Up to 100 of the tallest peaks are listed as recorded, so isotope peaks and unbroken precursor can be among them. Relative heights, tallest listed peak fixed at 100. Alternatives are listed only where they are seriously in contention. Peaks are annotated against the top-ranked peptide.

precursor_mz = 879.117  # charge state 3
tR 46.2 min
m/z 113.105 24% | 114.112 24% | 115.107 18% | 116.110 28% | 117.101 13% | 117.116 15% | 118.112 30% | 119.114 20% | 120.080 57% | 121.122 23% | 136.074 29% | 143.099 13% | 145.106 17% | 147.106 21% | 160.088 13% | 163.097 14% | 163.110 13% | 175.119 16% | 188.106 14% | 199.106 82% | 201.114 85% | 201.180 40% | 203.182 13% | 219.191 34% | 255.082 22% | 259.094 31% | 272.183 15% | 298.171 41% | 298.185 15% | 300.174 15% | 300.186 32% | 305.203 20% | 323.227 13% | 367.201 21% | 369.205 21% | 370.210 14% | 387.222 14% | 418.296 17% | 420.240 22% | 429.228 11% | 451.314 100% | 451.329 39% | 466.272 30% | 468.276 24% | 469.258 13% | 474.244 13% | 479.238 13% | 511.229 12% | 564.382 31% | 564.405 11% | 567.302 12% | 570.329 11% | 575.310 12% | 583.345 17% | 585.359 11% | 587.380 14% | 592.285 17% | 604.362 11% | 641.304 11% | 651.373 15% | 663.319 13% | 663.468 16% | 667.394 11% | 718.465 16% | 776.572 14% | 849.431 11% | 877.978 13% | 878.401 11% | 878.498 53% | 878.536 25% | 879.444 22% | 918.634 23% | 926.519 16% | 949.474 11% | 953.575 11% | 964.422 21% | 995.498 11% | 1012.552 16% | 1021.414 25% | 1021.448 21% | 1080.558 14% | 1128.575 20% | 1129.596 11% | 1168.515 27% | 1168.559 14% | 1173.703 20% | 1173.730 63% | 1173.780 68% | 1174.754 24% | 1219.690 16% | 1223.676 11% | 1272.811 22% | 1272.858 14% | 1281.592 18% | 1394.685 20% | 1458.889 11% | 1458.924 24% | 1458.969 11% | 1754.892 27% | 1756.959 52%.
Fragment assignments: 113.105 (reporter) | 114.112 (reporter) | 115.107 (reporter) | 116.110 (reporter) | 117.116 (reporter) | 118.112 (reporter) | 119.114 (reporter) | 121.122 (reporter) | 420.240 (b1+) | 451.314 (y1+) | 592.285 (b3+) | 663.319 (b4+) | 926.519 (y5+) | 964.422 (b7+) | 1021.448 (b8+) | 1128.575 (y7+) | 1168.515 (b9+) | 1223.676 (y8-H2O+) | 1281.592 (b10+) | 1394.685 (b11+)
Candidates:
  (itraq8)-DGN(deam)AEGN(deam)GFLLLDSDFNVK(itraq8) [0.98]
Mods: an iTRAQ 8-plex tag on the N-terminus, deamidation on N3, deamidation on N7 and an iTRAQ 8-plex tag on K19
Calculated mass: 2634.3275 Da
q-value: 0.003
Protein match: Methanethiol oxidase (Ahy_B04g069106, A0A444ZBQ0)
Location: 162-180
Precursor neutral mass: 2634.329 Da
Stretches of unproven order: G2-N3, E5-N7, D13-S14, D15-V18

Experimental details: Species: Arachis hypogaea. Experimental condition: run type: fraction series; material: shell; extract: high-pH reversed-phase peptide fraction; itraq channels: mixed treatment conditions. Peptides were produced with trypsin as the protease. Measurements were performed with TripleTOF 5600 as the instrument.